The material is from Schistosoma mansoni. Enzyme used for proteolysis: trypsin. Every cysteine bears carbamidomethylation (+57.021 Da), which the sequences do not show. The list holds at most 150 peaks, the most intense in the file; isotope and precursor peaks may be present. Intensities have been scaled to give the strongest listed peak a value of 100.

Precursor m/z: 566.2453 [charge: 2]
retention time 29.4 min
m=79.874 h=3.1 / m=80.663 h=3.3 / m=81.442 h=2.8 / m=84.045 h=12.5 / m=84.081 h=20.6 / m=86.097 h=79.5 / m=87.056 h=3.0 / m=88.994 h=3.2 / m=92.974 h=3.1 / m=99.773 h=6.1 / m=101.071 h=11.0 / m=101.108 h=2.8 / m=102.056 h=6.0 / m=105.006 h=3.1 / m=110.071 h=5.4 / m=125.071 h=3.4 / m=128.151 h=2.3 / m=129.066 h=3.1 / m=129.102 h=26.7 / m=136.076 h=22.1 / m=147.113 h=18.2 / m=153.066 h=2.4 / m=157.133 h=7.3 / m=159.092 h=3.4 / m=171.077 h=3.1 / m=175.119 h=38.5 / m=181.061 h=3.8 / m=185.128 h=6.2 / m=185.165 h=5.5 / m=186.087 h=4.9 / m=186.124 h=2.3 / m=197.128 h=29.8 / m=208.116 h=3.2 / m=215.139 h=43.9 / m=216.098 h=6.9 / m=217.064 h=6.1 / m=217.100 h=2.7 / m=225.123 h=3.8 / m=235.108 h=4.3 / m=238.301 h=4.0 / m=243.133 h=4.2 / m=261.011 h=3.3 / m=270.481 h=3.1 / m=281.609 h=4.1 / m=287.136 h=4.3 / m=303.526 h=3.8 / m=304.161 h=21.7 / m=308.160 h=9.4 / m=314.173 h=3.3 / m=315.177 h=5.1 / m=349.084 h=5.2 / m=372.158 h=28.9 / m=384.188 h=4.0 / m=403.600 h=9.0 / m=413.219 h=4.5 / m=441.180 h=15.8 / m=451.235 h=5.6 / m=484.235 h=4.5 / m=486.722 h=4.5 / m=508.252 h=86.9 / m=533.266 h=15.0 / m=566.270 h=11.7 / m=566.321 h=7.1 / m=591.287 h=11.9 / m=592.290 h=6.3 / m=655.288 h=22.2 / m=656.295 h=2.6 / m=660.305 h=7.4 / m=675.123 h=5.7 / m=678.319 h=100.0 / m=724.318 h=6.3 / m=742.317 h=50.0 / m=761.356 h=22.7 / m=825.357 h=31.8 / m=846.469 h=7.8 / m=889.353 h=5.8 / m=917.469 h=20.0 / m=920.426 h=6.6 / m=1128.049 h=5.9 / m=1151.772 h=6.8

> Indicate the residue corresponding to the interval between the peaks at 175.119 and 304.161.
The gap amounts to 129.042; the matching residue is glutamate (E) at residue mass 129.043.

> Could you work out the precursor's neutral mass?
1130.476 Da [(m/z − 1.00728) × 2].

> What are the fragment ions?
immonium E-H2O 84.045; immonium L/I 86.097; a1 102.056; y1 175.119; a2 215.139; b2-H2O 225.123; b2 243.133; y2-NH3 287.136; y2 304.161; b3-H2O 372.158; y4 508.252; y5-CH4SO 591.287; y5-CH4SO 13C 592.290; y5 655.288; y5 13C 656.295; y6-CH4SO 678.319; y6 742.317; y7-CH4SO 825.357; y7 889.353

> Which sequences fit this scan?
#1 ELM[Oxidation]SM[Oxidation]GFER (very strong)

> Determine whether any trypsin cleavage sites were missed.
None.

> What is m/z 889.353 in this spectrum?
Ion: y7. m/z: 889.353. Corresponds to the last 7 residues (MSMGFER), charge 1+.

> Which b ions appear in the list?
b2.